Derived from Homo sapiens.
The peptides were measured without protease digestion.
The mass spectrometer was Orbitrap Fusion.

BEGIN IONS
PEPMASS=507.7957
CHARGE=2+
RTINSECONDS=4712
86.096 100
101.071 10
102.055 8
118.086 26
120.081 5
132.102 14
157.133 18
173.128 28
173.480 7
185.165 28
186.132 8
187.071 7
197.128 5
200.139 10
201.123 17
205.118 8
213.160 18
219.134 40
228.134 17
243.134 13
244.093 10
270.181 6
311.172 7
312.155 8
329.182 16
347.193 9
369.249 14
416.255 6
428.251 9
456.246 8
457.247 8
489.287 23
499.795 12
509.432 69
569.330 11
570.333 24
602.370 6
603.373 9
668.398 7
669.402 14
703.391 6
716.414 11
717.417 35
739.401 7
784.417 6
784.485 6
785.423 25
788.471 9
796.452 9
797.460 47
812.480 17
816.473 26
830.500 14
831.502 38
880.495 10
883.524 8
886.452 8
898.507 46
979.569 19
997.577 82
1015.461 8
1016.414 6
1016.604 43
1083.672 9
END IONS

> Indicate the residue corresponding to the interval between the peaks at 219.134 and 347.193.
A residue mass of 128.059, that of glutamine (Q), matches the observed gap of 128.059.

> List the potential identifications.
VLGEGLVQTV
Confidence: 99%

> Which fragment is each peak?
- y1, 118.086
- y2, 219.134
- y3, 347.193
- b2, 213.160
- b3, 270.181
- b5, 456.246
- b6, 569.330
- b7, 668.398
- b8, 796.452
- y2-H2O, 201.123
- y3-H2O, 329.182
- y4-H2O, 428.251
- y8-H2O, 784.417
- a2, 185.165
- internal GEG, 244.093
- Imm-L/I, 86.096
- Imm-Q, 101.071
- Imm-E, 102.055

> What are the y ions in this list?
y1, y2 and y3.

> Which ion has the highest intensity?
It is Imm-L/I at m/z 86.096: the immonium ion of leucine or isoleucine.